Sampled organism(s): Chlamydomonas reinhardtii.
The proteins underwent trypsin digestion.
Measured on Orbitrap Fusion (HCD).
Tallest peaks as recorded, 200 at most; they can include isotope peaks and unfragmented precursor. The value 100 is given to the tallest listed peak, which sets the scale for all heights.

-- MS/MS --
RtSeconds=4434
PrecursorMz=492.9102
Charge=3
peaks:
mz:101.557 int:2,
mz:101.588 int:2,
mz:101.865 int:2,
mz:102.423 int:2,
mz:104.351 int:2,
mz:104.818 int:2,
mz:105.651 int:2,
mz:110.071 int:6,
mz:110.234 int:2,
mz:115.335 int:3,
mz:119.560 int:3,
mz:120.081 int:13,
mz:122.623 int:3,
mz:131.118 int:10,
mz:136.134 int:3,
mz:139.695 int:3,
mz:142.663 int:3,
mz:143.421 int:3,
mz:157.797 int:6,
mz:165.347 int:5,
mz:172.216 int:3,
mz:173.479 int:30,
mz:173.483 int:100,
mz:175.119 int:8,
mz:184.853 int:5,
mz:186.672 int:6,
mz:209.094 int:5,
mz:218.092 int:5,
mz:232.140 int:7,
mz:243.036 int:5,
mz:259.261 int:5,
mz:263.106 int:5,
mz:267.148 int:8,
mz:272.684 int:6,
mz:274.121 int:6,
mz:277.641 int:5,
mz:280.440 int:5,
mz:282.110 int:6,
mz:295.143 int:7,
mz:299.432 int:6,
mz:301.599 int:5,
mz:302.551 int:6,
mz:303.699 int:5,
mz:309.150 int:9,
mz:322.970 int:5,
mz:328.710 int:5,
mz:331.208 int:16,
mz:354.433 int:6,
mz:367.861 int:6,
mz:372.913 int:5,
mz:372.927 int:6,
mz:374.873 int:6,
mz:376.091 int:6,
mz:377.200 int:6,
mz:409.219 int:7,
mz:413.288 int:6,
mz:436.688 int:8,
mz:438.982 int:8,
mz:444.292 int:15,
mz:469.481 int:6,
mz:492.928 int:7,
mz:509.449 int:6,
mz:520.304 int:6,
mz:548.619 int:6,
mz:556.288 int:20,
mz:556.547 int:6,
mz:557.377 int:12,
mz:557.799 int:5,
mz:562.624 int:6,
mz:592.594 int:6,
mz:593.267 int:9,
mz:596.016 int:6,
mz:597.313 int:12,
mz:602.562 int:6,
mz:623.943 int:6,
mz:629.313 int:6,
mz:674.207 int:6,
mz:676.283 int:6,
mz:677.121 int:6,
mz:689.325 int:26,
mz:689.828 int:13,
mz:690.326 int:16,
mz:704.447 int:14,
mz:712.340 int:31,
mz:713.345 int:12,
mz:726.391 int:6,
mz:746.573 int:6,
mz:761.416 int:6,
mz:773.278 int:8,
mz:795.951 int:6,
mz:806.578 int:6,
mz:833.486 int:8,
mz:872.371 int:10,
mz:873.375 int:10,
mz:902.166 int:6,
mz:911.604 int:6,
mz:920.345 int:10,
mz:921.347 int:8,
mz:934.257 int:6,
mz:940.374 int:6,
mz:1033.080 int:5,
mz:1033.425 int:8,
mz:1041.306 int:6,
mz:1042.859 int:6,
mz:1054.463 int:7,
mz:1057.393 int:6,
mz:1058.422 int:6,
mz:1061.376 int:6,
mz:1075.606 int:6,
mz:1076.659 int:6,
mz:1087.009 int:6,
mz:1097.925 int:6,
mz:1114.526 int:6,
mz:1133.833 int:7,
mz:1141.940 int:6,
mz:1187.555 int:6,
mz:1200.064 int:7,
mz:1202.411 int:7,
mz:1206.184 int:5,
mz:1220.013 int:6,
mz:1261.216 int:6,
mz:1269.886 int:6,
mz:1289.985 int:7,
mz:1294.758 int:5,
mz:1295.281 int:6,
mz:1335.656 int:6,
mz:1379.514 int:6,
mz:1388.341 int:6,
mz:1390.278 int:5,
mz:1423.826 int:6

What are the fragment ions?
y1+ +R	175.119
y2+ +G	232.140
y3+ +V	331.208
y4+ +L	444.292
y5+ +I	557.377
y6+ +F	704.447
y7+ +E	833.486
y11++	689.325
b2+ +VM[Dioxidation]	263.106
b6+	773.278
b7+ +F	920.345
imm H	110.071
imm F	120.081
y11++ isotope	689.828
y11++ 2nd isotope	690.326
b7+ isotope	921.347

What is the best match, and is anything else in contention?
1. VM[Dioxidation]EDHEFILVGR (prob. 0.90)

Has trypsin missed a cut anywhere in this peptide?
None were missed.

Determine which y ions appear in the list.
y1, y2, y3, y4, y5, y6, y7 and y11.